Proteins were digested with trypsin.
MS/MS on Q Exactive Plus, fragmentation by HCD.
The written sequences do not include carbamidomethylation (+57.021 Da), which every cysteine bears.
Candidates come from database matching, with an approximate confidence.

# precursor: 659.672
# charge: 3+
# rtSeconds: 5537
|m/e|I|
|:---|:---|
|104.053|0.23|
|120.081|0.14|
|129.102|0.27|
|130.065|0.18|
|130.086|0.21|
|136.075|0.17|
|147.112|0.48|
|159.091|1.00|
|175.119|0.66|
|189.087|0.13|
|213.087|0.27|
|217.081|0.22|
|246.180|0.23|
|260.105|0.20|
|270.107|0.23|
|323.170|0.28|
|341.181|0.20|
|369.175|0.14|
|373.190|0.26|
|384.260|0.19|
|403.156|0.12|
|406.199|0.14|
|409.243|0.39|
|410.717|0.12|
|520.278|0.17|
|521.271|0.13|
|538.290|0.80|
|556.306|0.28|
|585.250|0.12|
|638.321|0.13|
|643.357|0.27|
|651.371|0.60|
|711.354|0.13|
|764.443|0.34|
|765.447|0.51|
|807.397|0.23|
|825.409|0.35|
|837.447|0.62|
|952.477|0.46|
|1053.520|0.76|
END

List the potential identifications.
{"VGLGTQPDGVTDWLEYVK": 0.99}

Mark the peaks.
y1 at 147.112 | y2 at 246.180 | y3 at 409.243 | y4 at 538.290 | y5 at 651.371 | y6 at 837.447 | y7 at 952.477 | y8 at 1053.520 | y12²⁺ at 711.354 | b6 at 556.306 | b9 at 825.409 | y1-NH3 at 130.086 | y4-H2O at 520.278 | y6-NH3²⁺ at 410.717 | b9-H2O at 807.397 | a2 at 129.102 | int. TD-CO at 189.087 | int. PD at 213.087 | int. TD at 217.081 | int. PDG at 270.107 | int. PDGV at 369.175 | int. LEY at 406.199 | int. PDGVTD at 585.250 | Y immonium at 136.075 | W immonium at 159.091